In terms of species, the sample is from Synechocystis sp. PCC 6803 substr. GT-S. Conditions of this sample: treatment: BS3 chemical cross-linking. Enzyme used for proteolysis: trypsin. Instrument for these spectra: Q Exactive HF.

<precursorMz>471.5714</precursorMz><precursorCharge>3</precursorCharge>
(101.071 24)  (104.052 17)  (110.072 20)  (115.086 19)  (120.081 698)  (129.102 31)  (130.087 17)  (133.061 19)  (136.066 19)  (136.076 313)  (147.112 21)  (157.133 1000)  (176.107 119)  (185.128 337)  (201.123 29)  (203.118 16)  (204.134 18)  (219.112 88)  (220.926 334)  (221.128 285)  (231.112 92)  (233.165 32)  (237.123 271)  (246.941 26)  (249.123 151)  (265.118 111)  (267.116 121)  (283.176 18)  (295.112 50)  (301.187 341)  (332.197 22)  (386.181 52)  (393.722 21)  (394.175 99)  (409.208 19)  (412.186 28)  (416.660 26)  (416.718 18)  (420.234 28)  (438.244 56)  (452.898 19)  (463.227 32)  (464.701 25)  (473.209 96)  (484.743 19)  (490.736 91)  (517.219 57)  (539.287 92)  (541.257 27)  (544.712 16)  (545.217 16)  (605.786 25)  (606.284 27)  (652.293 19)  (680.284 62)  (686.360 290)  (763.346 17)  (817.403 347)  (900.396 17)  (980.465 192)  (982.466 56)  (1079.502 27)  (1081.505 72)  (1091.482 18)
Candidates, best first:
#1 ALFTYMFTHPGK (very strong)
PTMs: none | Molecular formula: C68H97N15O16S | Cleavages seen: 10 of 11 | Protein match: 1,4-alpha-glucan branching enzyme GlgB (glgB, P52981) | Residues the ladder does not order: A1-L2
Assigned peaks: 157.133 = a2 | 120.081 = imm F | 817.403 = y7 | 301.187 = y3 | 185.128 = b2 | 136.076 = imm Y | 686.360 = y6 | 221.128 = int FT-CO | 237.123 = int TY-CO | 980.465 = y8 | 249.123 = int FT | 267.116 = int YM-CO | 265.118 = int TY | 394.175 = int FTY-H2O | 231.112 = int FT-H2O | 539.287 = y5 | 490.736 = y8^2 | 1081.505 = y9 | 517.219 = int MFTH | 438.244 = y4 | 386.181 = int FTH | 295.112 = int YM | 129.102 = y1-H2O | 420.234 = y4-H2O | 412.186 = int FTY | 541.257 = y9^2 | 606.284 = y10-NH3^2 | 605.786 = y10-H2O^2 | 332.197 = b3 | 147.112 = y1 | 110.072 = imm H | 409.208 = y7^2 | 283.176 = y3-H2O | 204.134 = y2 | 104.052 = imm M | 130.087 = y1-NH3